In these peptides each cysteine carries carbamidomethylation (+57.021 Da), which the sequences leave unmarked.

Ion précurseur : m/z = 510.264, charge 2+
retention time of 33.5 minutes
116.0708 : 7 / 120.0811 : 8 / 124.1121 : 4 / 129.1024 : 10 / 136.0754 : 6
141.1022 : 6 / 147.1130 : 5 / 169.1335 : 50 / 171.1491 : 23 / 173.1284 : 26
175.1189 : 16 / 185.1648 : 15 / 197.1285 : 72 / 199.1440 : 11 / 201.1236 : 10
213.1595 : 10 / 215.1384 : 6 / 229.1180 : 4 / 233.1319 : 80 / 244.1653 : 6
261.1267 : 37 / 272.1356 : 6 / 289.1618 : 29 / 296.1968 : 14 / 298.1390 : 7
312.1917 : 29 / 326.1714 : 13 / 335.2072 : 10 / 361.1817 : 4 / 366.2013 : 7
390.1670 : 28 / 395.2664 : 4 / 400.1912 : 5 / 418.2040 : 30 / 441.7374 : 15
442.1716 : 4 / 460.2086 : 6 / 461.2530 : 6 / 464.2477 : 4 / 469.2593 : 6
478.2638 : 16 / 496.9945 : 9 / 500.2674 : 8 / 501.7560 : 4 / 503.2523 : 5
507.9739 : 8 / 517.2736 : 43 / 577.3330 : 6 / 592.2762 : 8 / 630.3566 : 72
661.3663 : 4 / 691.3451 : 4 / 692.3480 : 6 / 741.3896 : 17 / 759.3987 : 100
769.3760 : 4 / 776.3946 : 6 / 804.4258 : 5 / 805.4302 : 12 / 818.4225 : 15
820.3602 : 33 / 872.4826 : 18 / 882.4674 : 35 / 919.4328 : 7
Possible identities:
#1 M(+15.99)LELVENR (almost certain, 99%)
PTMs: oxidation on M1; Chemical formula: C42H74N12O15S; Explained intensity: 58%; Protein: Inhibitor of growth protein 2 (ING2, Q9H160); Protein positions: 107-114
Peak assignments: 175.1189 = y1+ | 185.1648 = LV-CO internal | 197.1285 = b2-CH4SO+ | 201.1236 = VE-CO internal | 213.1595 = LV internal | 229.1180 = VE internal | 233.1319 = a2+ | 261.1267 = b2+ | 272.1356 = y2-NH3+ | 289.1618 = y2+ | 326.1714 = b3-CH4SO+ | 390.1670 = b3+ | 400.1912 = y3-H2O+ | 418.2040 = y3+ | 478.2638 = parent-CH4SO++ | 503.2523 = b4+ | 517.2736 = y4+ | 630.3566 = y5+ | 741.3896 = y6-H2O+ | 759.3987 = y6+ | 872.4826 = y7+

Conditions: The sample comes from Homo sapiens. Which fragmentation method? HCD.